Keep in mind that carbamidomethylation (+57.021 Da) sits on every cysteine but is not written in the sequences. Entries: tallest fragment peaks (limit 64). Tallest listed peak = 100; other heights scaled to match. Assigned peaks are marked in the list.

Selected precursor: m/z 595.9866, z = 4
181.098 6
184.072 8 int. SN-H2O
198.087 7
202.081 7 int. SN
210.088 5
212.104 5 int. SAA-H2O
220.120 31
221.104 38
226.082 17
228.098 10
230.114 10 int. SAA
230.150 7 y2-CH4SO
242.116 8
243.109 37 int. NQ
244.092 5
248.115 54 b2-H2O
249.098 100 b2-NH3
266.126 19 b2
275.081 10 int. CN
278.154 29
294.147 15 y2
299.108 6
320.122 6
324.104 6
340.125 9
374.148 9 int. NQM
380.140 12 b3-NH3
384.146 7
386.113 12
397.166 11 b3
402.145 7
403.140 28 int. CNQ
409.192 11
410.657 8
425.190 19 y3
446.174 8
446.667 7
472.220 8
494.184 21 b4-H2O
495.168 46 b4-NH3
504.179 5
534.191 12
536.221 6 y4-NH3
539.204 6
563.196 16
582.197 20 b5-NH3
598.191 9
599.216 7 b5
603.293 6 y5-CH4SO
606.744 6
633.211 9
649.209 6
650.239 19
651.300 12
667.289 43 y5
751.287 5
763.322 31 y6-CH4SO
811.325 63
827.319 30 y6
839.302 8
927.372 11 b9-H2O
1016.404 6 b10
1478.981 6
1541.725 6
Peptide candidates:
  QHMDSSTSAASSSNYCNQMM(ox)K [uncertain, 50%]
  QHMDSSTSAASSSNYCNQM(ox)MK [uncertain, 40%]
Species: Bos taurus

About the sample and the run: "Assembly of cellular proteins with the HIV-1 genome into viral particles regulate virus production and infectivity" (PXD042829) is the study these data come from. Species sampled: Homo sapiens. Sample conditions: strain: SupT1; material: virion RNA interactome capture eluate (oligo(dT) capture of purified viral particles). The digestion used trypsin. Instrument of acquisition: Q Exactive. Processing: isotope clusters collapsed and converted to charge 1; other peaks left as measured.